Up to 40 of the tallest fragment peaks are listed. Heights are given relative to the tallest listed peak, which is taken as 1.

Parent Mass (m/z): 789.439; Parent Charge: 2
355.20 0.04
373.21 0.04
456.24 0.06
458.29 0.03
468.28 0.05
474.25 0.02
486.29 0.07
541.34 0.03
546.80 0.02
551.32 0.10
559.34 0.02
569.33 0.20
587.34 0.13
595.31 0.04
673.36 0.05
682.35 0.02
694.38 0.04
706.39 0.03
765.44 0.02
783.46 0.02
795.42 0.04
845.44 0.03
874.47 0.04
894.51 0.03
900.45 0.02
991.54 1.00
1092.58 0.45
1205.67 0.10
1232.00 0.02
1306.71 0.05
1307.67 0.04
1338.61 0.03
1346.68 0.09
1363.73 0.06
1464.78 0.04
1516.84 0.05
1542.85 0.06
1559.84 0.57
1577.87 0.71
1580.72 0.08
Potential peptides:
- LTGTLTPVTVETFAK (0.99)
Mods: none | Theoretical neutral mass: 1576.8712 Da | Bonds covered: 7 of 14 | Protein: C3H1-type domain-containing protein (PDIGIT_LOCUS846, A0A9W4U0J9) | Order taken from the database: P7-V8, T9-K15
Fragment annotation:
355.20 0.04 b4-H2O
373.21 0.04 b4
456.24 0.06 ?
458.29 0.03 ?
468.28 0.05 b5-H2O
474.25 0.02 ?
486.29 0.07 b5
541.34 0.03 ?
546.80 0.02 y10²⁺
551.32 0.10 ?
559.34 0.02 a6
569.33 0.20 b6-H2O
587.34 0.13 b6
595.31 0.04 ?
673.36 0.05 ?
682.35 0.02 ?
694.38 0.04 ?
706.39 0.03 ?
765.44 0.02 b8-H2O
783.46 0.02 b8
795.42 0.04 y7
845.44 0.03 ?
874.47 0.04 ?
894.51 0.03 ?
900.45 0.02 ?
991.54 1.00 y9
1092.58 0.45 y10
1205.67 0.10 y11
1232.00 0.02 ?
1306.71 0.05 y12
1307.67 0.04 ?
1338.61 0.03 ?
1346.68 0.09 ?
1363.73 0.06 y13
1464.78 0.04 y14
1516.84 0.05 ?
1542.85 0.06 ?
1559.84 0.57 ?
1577.87 0.71 p
1580.72 0.08 ?

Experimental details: Species of origin: Periconia digitata. Digest: trypsin. Instrument for these spectra: timsTOF Pro.